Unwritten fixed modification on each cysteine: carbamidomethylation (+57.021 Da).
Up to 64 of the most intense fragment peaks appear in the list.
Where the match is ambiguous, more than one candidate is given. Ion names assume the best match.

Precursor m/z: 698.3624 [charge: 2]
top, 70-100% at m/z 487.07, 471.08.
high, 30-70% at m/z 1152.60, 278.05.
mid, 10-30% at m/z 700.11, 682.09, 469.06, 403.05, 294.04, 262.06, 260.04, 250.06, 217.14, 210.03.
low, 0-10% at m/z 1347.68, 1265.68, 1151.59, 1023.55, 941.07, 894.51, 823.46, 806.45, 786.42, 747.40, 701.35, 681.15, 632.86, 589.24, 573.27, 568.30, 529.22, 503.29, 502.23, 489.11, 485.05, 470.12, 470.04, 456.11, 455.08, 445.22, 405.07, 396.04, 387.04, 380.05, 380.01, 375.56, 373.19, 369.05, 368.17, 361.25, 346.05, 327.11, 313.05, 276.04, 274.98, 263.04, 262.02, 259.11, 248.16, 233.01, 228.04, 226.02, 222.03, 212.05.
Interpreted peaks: 217.14 a2, 248.16 y2, 361.25 y3, 373.19 b3, 502.23 b4, 573.27 b5, 823.46 y7, 1023.55 y9, 1151.59 y10
First choice: MLQEAFESVITK (prob. 0.90)
Chemical formula: C62H102N14O20S; Monoisotopic mass: 1394.7116 Da; Precursor error: -0.9 ppm; Explained intensity: 10%; Neutral mass: 1394.710 Da; Order not shown by the fragments: M1-L2, F6-V9, T11-K12

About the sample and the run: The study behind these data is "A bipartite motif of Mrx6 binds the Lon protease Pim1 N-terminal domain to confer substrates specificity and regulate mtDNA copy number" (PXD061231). This one is from Saccharomyces cerevisiae. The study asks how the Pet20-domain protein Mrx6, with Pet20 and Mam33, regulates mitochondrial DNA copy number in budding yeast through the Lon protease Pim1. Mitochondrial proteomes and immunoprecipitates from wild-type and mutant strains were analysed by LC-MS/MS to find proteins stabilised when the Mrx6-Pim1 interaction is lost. The sample: material: mitochondria. Enzymatic digestion was performed using trypsin. Source instrument: impact II. Fragment peaks have been charge-reduced to 1+ wherever their charge could be determined.